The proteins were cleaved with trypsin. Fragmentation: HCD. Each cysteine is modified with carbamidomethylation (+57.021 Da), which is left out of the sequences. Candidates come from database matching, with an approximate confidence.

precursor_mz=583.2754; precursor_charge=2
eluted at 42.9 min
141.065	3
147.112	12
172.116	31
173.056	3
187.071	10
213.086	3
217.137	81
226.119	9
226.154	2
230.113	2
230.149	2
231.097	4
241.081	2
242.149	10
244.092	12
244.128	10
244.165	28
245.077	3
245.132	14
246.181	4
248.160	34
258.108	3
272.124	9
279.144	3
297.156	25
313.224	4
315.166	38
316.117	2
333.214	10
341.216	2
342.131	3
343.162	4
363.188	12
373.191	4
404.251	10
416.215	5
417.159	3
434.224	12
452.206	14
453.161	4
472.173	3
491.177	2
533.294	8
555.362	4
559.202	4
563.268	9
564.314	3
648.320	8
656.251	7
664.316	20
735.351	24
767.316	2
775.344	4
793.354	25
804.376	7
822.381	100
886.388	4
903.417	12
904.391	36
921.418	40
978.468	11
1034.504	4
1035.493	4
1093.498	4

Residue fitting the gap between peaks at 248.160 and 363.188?
Here the gap is 115.028, a match for aspartate (D) with its residue mass of 115.027.

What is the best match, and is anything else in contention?
MIQETEADTK (prob. 99%)

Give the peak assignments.
217.14 a2, 921.42 y8, 904.39 y8-NH3, 248.16 y2, 793.35 y7, 664.32 y6, 452.21 y8-H2O++, 245.13 b2, 363.19 y3, 434.22 y4, 147.11 y1, 187.07 AD internal, 242.15 IQ internal, 563.27 y5, 416.22 y4-H2O, 775.34 y7-H2O, 231.10 ET internal, 373.19 b3, 1034.50 y9, 258.11 QE internal, 213.09 ET-H2O internal, 417.16 TEAD internal, 230.11 QE-CO internal, 230.15 y2-H2O

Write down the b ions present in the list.
b2 and b3.